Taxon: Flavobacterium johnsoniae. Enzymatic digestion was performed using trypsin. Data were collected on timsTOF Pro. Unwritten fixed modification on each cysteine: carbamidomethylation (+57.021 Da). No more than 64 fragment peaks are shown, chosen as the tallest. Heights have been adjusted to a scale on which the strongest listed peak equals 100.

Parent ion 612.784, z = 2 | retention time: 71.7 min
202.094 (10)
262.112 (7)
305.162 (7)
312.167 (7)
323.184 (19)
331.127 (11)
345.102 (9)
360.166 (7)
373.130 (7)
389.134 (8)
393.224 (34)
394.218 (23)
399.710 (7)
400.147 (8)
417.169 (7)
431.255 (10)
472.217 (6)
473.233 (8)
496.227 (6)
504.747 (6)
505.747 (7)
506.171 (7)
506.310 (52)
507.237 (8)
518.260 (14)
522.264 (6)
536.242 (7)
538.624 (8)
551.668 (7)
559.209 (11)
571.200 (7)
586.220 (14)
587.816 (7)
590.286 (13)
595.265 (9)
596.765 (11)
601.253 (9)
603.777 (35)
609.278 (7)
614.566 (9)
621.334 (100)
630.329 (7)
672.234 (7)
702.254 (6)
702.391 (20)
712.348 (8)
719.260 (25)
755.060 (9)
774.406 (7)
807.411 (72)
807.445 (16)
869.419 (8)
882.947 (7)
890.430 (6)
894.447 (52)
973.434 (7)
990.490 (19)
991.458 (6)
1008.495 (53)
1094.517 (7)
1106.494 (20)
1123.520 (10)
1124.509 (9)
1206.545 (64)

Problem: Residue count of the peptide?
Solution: Its length is 10 residues.

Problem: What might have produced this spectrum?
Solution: TDNSWDIAFR
Posterior probability: 0.99

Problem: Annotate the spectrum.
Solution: y5 (621.334); y6 (807.411); y8 (1008.495); y4 (506.310); y7 (894.447); precursor-H2O++ (603.777); y3 (393.224); b6 (719.260); y9-NH3 (1106.494); y8-H2O (990.490); b5-H2O (586.220); b3 (331.127); y9 (1123.520); b4-H2O (400.147); y2-NH3 (305.162); y8-NH3 (991.458); y8-NH3++ (496.227); y8++ (504.747)